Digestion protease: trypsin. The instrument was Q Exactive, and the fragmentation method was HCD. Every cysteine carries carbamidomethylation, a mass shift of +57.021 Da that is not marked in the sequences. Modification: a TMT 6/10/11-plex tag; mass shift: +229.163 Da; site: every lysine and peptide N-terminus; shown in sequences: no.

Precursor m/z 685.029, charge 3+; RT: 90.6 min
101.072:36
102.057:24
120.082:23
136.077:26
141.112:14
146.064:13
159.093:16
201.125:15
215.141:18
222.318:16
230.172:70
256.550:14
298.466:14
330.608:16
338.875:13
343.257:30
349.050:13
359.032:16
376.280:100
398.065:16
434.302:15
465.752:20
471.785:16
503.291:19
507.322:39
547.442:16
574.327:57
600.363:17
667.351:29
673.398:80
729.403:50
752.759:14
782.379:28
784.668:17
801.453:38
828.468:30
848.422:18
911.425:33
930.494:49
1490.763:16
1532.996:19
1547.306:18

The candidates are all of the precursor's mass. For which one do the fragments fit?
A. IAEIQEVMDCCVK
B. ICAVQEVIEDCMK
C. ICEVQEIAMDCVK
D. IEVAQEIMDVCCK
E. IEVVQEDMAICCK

ICAVQEVIEDCMK (B). Matched b and y ions: 2 for A, 11 for B, 3 for C, 2 for D and 2 for E.

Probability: 0.99
Annotated peaks: y1+ at 376.280, y2+ at 507.322, y3+ at 667.351, y4+ at 782.379, y5+ at 911.425, b1+ at 343.257, b2+ at 503.291, b3+ at 574.327, b4+ at 673.398, b5+ at 801.453, b6+ at 930.494, immonium Q at 101.072, immonium E at 102.057, whole tag at 230.172